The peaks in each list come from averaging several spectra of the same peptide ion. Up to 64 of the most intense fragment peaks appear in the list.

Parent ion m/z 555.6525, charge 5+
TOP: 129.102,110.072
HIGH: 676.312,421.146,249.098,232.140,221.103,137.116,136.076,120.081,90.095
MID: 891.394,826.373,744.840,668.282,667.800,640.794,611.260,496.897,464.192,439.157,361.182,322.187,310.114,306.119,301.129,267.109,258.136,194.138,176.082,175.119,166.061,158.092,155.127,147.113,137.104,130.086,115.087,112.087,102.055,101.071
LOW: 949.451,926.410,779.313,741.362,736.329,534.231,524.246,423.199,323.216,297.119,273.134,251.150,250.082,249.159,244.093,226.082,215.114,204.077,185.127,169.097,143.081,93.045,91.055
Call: EHGDLKENAEYHAAREQQGFCEGR (99%)
Mods: none; Formula: C115H172N38O41S; Share of listed intensity explained: 66%; Bonds covered: 13 of 23; Species: Escherichia coli; Order not fixed by the main ion series: E1-H2, G3-D4, L5-N8, A9-E10, A14-Q18
Ions assigned: 175.119 y1 | 232.140 y2 | 361.182 y3 | 464.192 y4 | 611.260 y5 | 668.282 y6 | 640.794 y11^2 | 676.312 y12^2 | 744.840 y13^2 | 496.897 y13^3 | 826.373 y14^2 | 926.410 y16^2 | 267.109 b2 | 439.157 b4 | 158.092 y1-NH3 | 215.114 y2-NH3 | 779.313 y7-NH3 | 667.800 y12-NH3^2 | 736.329 y13-NH3^2 | 249.098 b2-H2O | 306.119 b3-H2O | 421.146 b4-H2O | 534.231 b5-H2O | 102.055 a1 | 115.087 int AA-CO | 143.081 int AA | 226.082 int EN-H2O | 244.093 int EN | 273.134 int YH-CO | 301.129 int YH | 310.114 int HGD | 423.199 int HGDL | 101.071 immonium Q | 110.072 immonium H | 112.087 immonium R-NH3 | 120.081 immonium F | 136.076 immonium Y

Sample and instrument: The sample was obtained from Escherichia coli. Peptides were fragmented with HCD.